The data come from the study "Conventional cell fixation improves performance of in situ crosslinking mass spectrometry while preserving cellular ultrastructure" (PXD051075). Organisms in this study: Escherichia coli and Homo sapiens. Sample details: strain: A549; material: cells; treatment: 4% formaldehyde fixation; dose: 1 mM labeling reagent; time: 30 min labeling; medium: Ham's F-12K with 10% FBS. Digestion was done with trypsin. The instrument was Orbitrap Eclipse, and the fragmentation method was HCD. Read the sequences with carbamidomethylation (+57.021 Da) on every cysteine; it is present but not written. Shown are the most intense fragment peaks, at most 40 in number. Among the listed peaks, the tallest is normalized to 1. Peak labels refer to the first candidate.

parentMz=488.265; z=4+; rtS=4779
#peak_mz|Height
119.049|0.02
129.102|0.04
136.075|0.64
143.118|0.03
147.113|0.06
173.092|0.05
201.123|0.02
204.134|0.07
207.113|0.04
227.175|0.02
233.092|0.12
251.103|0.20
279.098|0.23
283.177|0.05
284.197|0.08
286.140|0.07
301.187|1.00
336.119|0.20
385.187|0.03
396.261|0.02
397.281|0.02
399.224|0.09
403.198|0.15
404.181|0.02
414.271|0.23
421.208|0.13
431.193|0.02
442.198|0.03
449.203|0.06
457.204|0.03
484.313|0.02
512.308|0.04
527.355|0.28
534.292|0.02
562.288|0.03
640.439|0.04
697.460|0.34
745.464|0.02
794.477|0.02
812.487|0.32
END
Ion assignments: y1 (147.113); a2 (173.092); y1-18 (129.102); y6 (745.464)
Peptide candidates:
- AEVEGKDLPEHAVLK(prop)MK [very low]
- TVNDYTHALLRHDPLGK [very low]